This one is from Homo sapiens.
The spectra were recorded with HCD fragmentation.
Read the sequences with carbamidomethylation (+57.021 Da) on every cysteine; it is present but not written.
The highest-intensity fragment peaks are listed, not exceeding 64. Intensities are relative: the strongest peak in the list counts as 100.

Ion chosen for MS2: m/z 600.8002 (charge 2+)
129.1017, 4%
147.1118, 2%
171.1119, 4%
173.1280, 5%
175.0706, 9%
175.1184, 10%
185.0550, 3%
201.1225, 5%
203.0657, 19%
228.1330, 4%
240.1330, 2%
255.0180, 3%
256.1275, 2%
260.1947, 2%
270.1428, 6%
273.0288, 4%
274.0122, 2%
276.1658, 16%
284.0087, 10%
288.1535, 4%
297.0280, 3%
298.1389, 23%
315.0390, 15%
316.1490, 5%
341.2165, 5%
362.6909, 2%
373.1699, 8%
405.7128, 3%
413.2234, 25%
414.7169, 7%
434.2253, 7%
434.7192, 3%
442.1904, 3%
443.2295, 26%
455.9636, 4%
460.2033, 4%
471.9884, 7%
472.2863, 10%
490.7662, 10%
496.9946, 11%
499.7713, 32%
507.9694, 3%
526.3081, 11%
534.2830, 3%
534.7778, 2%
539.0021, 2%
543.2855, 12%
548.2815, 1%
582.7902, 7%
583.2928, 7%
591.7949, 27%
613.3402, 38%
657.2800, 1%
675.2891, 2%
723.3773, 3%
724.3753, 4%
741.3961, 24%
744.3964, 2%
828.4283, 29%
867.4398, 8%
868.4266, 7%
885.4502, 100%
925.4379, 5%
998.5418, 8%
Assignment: DSLGSQSLHTR
How sure: 0.99
Formula: C48H81N17O19
Theoretical neutral mass: 1199.5895 Da
Precursor mass error: -3.0 ppm
Share of listed intensity explained: 81%
Neutral mass: 1199.586 Da
Order not fixed by the main ion series: none
Peak identities: 175.1184 (y1); 276.1658 (y2); 413.2234 (y3); 526.3081 (y4); 613.3402 (y5); 741.3961 (y6); 828.4283 (y7); 414.7169 (y7²⁺); 885.4502 (y8); 443.2295 (y8²⁺); 998.5418 (y9); 499.7713 (y9²⁺); 543.2855 (y10²⁺); 203.0657 (b2); 316.1490 (b3); 373.1699 (b4); 460.2033 (b5); 675.2891 (b7); 925.4379 (b9); 724.3753 (y6-NH3); 362.6909 (y6-NH3²⁺); 405.7128 (y7-H2O²⁺); 867.4398 (y8-H2O); 868.4266 (y8-NH3); 434.2253 (y8-H2O²⁺); 434.7192 (y8-NH3²⁺); 490.7662 (y9-H2O²⁺); 534.2830 (y10-H2O²⁺); 534.7778 (y10-NH3²⁺); 185.0550 (b2-H2O); 298.1389 (b3-H2O); 442.1904 (b5-H2O); 657.2800 (b7-H2O); 175.0706 (a2); 288.1535 (a3); 591.7949 (precursor-H2O²⁺); 171.1119 (internal-LG); 173.1280 (internal-SL-CO); 201.1225 (internal-SL)